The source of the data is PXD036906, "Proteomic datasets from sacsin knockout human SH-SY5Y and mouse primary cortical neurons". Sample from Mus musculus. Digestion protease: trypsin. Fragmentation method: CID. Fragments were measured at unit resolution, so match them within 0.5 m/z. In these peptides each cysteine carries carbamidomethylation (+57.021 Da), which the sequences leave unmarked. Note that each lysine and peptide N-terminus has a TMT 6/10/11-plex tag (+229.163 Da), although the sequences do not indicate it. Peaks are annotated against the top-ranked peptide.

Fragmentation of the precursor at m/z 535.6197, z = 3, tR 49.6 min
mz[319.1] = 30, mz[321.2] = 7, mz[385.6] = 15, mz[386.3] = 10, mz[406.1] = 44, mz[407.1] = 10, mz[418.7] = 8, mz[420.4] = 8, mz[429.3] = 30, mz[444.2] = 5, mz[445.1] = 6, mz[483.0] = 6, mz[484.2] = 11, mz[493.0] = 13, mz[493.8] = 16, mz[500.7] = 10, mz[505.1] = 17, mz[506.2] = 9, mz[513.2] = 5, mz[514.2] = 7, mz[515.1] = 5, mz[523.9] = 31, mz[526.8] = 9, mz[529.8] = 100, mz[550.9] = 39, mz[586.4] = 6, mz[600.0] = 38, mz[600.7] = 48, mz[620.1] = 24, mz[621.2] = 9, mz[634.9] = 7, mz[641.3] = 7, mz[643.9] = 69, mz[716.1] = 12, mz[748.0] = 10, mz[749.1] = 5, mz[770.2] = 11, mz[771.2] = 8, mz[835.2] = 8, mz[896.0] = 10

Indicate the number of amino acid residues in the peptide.
Length: 13 residues.

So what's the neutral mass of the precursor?
Taking the proton mass 1.00728 off the m/z and then multiplying by 3 gives 1603.837 Da.

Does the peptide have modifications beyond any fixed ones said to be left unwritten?
No, nothing to report.

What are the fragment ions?
319.1 = y3 | 406.1 = y4 | 407.1 = y4 isotope | 429.3 = b6 2+ | 484.2 = b7-H2O 2+ | 493.0 = b7 2+ | 505.1 = y5 | 513.2 = b3 | 529.8 = precursor-H2O 3+ | 550.9 = b8 2+ | 600.7 = b9 2+ | 620.1 = y6 | 621.2 = y6 isotope | 634.9 = b10-H2O 2+ | 641.3 = b4 | 643.9 = b10 2+ | 716.1 = b12 2+ | 748.0 = y7 | 749.1 = y7 isotope | 770.2 = b5 | 835.2 = y8

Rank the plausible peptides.
1. VLAQESQDVSGSR | almost certain, 99%

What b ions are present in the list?
b3, b4, b5, b6, b7, b8, b9, b10 and b12.

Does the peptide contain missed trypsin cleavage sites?
Zero missed sites.

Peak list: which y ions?
y3, y4, y5, y6, y7 and y8.

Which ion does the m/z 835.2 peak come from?
That peak, m/z 835.2, is y8: the last 8 residues (SQDVSGSR), charge 1+.